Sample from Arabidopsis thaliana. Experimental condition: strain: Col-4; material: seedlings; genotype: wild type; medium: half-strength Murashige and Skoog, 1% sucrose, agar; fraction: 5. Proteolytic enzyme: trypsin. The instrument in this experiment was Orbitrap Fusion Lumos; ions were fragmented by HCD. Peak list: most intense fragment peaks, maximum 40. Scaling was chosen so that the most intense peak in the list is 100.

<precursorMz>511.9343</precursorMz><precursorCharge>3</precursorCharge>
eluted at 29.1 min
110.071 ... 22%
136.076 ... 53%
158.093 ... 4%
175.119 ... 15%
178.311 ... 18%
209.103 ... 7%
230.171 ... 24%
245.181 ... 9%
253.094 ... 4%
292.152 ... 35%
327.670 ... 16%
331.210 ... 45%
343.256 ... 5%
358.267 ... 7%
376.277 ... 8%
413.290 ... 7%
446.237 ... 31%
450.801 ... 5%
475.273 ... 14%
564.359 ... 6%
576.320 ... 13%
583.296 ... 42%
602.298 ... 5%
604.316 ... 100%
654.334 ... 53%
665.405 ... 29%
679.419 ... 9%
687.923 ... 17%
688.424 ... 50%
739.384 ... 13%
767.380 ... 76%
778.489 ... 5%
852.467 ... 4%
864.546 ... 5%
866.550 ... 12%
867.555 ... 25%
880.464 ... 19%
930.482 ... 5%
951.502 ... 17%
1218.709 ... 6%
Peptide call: (+229.16)-TSGEYLAHN(+0.98)GVR (0.99)
Modifications: a TMT 6/10/11-plex tag on the N-terminus and deamidation on N9; Calculated monoisotopic mass: 1532.7786 Da; Error: +1.6 ppm; Backbone bonds with an ion: 8 of 11; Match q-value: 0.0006; Residues whose order the peaks leave open: T1-G3, G10-V11
What each peak is:
110.071: immonium H
136.076: immonium Y
158.093: y1-NH3+
175.119: y1+
209.103: internal-AH
230.171: tag ion
253.094: internal-HN(+0.98)
292.152: y5++
327.670: y6++
331.210: y3+
446.237: y4+
475.273: b3+
576.320: a4+
583.296: y5+
602.298: b9++
604.316: b4+
654.334: y6+
739.384: a5+
767.380: b5+
852.467: a6+
880.464: b6+
930.482: y8+
951.502: b7+